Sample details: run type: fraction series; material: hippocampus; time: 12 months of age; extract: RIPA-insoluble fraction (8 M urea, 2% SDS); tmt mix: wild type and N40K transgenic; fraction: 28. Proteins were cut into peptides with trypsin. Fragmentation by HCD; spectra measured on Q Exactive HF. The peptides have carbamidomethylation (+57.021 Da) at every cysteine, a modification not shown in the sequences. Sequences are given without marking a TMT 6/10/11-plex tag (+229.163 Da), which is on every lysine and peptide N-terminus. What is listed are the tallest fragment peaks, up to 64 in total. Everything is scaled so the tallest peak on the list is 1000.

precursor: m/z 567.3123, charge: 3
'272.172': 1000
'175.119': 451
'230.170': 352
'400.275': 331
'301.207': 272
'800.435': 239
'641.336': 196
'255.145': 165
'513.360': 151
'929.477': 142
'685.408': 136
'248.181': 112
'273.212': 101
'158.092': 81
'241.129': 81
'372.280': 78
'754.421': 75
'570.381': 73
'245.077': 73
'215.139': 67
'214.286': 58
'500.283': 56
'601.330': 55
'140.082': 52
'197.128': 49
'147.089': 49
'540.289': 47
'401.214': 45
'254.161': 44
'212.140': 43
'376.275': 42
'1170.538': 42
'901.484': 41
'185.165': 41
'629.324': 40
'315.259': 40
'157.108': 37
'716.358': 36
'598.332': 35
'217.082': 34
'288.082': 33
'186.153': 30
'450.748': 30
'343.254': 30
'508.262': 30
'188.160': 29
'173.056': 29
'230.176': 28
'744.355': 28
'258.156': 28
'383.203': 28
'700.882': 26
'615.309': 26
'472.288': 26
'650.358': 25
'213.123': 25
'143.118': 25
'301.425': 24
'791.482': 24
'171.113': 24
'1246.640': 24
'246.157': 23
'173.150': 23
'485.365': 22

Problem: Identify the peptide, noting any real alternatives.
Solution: AVLGDDEITREPR
Match probability: 0.99
Also possible: -

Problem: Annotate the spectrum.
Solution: 143.12: int(LG-CO); 157.11: y1-H2O; 158.09: y1-NH3; 171.11: int(LG); 173.06: int(GD); 175.12: y1; 197.13: int(IT-H2O); 215.14: int(IT); 217.08: int(DE-CO); 230.17: tag ion; 245.08: int(DE); 254.16: y2-H2O; 255.15: y2-NH3; 258.16: int(TR); 272.17: y2; 273.21: a1; 288.08: int(GDD); 301.21: b1; 372.28: a2; 383.20: y3-H2O; 400.28: b2; 401.21: y3; 450.75: y7++; 485.37: a3; 500.28: int(EITR); 508.26: y8++; 513.36: b3; 540.29: y4-NH3; 570.38: b4; 641.34: y5-NH3; 650.36: b10++; 685.41: b5; 754.42: y6-NH3; 800.44: b6; 901.48: a7; 929.48: b7; 1170.54: y10-NH3